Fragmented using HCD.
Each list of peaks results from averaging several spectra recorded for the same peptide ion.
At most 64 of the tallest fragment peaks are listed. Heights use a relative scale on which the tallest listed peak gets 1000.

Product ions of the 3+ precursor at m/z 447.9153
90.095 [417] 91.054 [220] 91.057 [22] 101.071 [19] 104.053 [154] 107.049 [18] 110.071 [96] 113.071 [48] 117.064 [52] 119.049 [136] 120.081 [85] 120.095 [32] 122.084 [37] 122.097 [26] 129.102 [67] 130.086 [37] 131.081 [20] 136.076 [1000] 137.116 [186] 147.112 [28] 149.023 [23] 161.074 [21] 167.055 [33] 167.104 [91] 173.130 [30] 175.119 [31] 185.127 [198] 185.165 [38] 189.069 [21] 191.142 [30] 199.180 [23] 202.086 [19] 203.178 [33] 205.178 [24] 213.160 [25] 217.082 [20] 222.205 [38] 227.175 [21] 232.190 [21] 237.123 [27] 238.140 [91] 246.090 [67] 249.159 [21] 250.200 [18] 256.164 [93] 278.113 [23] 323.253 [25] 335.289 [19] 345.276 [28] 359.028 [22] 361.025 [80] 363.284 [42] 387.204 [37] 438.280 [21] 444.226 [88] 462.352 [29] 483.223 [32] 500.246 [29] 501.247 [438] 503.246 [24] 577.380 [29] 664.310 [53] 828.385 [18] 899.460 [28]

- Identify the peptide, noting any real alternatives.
  K[Label:13C(6)15N(2)]IIVDTYGGMAR[Label:13C(6)15N(4)], 0.99

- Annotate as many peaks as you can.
  Imm-M = 104.053; Imm-Y = 136.076; int GM-CO = 161.074; y1 = 185.127; int IV-CO = 185.165; int GM = 189.069; int II-CO = 199.180; int IV = 213.160; int DT = 217.082; a2 = 222.205; int II = 227.175; b2-H2O = 232.190; int GGM = 246.090; b2 = 250.200; y2 = 256.164; int YGG = 278.113; a3 = 335.289; b3-H2O = 345.276; b3 = 363.284; y3 = 387.204; y4 = 444.226; b4 = 462.352; y5 = 501.247; b5 = 577.380; y6 = 664.310

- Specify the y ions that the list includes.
  y1, y2, y3, y4, y5 and y6.

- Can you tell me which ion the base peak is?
  mz=136.076; ion=Imm-Y; description=the immonium ion of tyrosine